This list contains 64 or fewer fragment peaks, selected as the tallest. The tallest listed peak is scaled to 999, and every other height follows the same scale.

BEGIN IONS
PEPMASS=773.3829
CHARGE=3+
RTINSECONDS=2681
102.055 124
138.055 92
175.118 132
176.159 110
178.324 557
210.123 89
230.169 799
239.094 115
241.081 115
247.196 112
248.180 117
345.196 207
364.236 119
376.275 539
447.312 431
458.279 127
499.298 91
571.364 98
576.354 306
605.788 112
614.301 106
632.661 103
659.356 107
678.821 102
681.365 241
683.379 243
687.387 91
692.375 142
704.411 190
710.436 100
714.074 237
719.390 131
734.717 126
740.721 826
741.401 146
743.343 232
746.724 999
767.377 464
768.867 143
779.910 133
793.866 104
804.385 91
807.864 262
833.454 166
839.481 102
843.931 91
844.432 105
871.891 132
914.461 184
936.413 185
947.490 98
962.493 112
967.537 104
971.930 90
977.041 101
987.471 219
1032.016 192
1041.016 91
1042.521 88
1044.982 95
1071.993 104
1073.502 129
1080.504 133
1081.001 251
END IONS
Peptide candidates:
* [+229.1629]-DLLREQY[+79.9663]EEEQEAK[+229.1629] - 99%
Theoretical neutral mass: 2317.1245 Da; Share of listed intensity explained: 51%; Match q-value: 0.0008; Neutral mass: 2317.127 Da; Order not fixed by the main ion series: E5-Y7
Labelled peaks: y(1) (376.28); y(2) (447.31); y(3) (576.35); y(4) (704.41); y(5) (833.45); y(6) (962.49); y(13)++ (987.47); b(1) (345.20); b(2) (458.28); b(3) (571.36); b(4)++ (364.24); b(7)++ (614.30); b(8)++ (678.82); b(9)++ (743.34); b(10)++ (807.86); b(11)++ (871.89); b(12)++ (936.41); b(13)++ (971.93); y(4)-NH3 (687.39); b(4)-NH3 (710.44); b(5)-NH3 (839.48); b(6)-NH3 (967.54); b(7)-NH3++ (605.79); p-H3PO4+++ (740.72); p-H2O+++ (767.38); E immonium (102.06); intact tag (230.17)

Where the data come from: This one is from Mus musculus. Experimental condition: strain: C57BL/6J; material: quadriceps muscle; extract: TiO2 phosphopeptide enrichment (acetyl-lysine flow-through); sex: female; mixed groups: young, aged, aged + Corylin, pooled reference. enzyme=trypsin. Which instrument? Orbitrap Fusion Lumos.